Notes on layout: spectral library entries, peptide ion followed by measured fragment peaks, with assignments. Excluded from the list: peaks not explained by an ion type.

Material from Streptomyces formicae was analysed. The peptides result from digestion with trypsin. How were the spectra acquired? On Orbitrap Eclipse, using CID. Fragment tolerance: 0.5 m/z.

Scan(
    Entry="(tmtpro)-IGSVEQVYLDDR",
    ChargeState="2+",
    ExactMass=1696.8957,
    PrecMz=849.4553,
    peak_list={290.10: (14, "y2"), 390.24: (7, "a1"), 418.36: (16, "b1"), 475.29: (3, "b2"), 562.33: (4, "b3"), 661.39: (7, "b4"), 681.28: (4, "y5"), 780.31: (4, "y6"), 790.46: (11, "b5"), 840.47: (100, "precursor-H2O++"), 891.40: (3, "y7-NH3"), 908.39: (10, "y7"), 918.52: (8, "b6"), 989.56: (2, "a7"), 1017.59: (16, "b7"), 1037.46: (9, "y8"), 1038.47: (3, "y8 M+1"), 1180.58: (9, "b8"), 1223.55: (3, "y10"), 1280.56: (48, "y11"), 1293.68: (7, "b9"), 1408.76: (54, "b10"), 1409.66: (7, "b10 M+1"), 1523.75: (32, "b11"), 1524.77: (4, "b11 M+1")}
)
Conf.: 0.99

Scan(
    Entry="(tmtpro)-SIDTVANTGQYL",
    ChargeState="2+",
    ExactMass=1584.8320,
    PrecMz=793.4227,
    peak_list={295.23: (19, "y2"), 581.34: (25, "y5"), 677.37: (10, "y6-H2O"), 695.34: (39, "y6"), 696.19: (5, "y6 M+1"), 721.42: (4, "b4"), 748.36: (12, "y7-H2O"), 766.46: (67, "y7"), 767.39: (5, "y7 M+1"), 784.48: (15, "precursor-H2O++"), 820.52: (100, "b5"), 891.53: (71, "b6"), 892.40: (9, "b6 M+1"), 1005.58: (44, "b7"), 1106.62: (35, "b8"), 1163.63: (10, "b9"), 1291.65: (50, "b10")}
)
Conf.: 0.99

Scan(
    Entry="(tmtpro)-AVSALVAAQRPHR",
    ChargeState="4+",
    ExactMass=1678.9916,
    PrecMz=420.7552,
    peak_list={175.10: (18, "y1"), 312.15: (19, "y2"), 382.65: (33, "y6++"), 409.25: (15, "y3"), 467.76: (100, "y8++"), 475.37: (22, "b2"), 524.37: (46, "y9++"), 562.38: (12, "b3"), 633.44: (55, "b4"), 634.39: (8, "b4 M+1"), 746.48: (18, "b5"), 747.44: (9, "b5 M+1")}
)
Conf.: 0.99